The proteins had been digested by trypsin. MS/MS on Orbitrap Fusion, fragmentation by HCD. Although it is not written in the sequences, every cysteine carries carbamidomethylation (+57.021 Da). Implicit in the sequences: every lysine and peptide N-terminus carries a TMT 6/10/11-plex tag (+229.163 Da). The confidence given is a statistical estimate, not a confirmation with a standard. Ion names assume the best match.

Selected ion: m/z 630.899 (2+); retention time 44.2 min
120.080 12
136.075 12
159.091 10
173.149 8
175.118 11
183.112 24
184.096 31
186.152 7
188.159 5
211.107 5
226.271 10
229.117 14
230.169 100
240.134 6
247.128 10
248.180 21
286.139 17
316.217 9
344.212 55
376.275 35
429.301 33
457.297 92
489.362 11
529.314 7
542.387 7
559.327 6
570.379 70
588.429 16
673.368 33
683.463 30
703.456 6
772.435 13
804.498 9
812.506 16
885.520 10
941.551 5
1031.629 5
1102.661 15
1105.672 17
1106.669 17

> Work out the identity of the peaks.
376.28 is y(1) +K, 489.36 is y(2) +I, 588.43 is y(3) +V, 703.46 is y(4) +D, 804.50 is y(5) +T, 344.21 is b(1) +N, 457.30 is b(2) +L, 673.37 is b(4) +TD, 772.44 is b(5) +V, 885.52 is b(6) +I, 316.22 is a(1), 429.30 is a(2), 230.17 is intact tag

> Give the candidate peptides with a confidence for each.
NLTDVIK (prob. 0.99)

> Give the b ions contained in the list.
b1, b2, b4, b5 and b6.

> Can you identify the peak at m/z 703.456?
The peak at m/z 703.456 comes from y(4), that is, the last 4 residues (DVIK), charge 1+.